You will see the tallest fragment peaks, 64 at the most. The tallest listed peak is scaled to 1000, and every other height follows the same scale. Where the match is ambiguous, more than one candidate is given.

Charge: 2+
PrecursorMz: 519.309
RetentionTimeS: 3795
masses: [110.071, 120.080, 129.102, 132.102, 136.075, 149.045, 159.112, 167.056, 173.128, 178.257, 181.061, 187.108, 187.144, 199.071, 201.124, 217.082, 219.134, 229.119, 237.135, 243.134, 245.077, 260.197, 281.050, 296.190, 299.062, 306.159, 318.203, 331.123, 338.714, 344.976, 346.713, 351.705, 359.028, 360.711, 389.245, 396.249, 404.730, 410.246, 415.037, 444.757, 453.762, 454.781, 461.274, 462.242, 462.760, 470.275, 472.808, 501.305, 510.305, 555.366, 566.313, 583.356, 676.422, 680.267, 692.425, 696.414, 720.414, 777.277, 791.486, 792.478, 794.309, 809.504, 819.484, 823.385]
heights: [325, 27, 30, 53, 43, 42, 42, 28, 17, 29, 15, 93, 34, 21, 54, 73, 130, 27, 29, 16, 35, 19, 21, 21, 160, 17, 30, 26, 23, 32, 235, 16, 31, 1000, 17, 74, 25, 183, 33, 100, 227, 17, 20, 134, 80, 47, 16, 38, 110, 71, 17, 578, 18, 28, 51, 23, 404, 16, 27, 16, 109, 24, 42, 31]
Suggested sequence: ERAIIHVSL 98%
PTMs: none; Backbone bonds with an ion: 5 of 8; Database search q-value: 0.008
Ions assigned: 132.10 y1+, 219.13 y2+, 318.20 y3+, 470.28 b4+, 583.36 b5+, 720.41 b6+, 360.71 b6++, 819.48 b7+, 410.25 b7++, 453.76 b8++, 201.12 y2-H2O+, 351.71 b6-H2O++, 444.76 b8-H2O++, 555.37 a5+, 692.43 a6+, 791.49 a7+, 510.31 prec-H2O++, 159.11 int(VS-CO), 187.11 int(VS), 237.14 int(HV), 110.07 imm. H

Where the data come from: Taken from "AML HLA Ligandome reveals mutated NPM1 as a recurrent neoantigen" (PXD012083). Organism(s): Homo sapiens. Experimental condition: clinical group: acute myeloid leukemia; extract: HLA-bound peptides (immunoprecipitation). Protease treatment was omitted before the peptides were measured. Note that fragmentation was by HCD.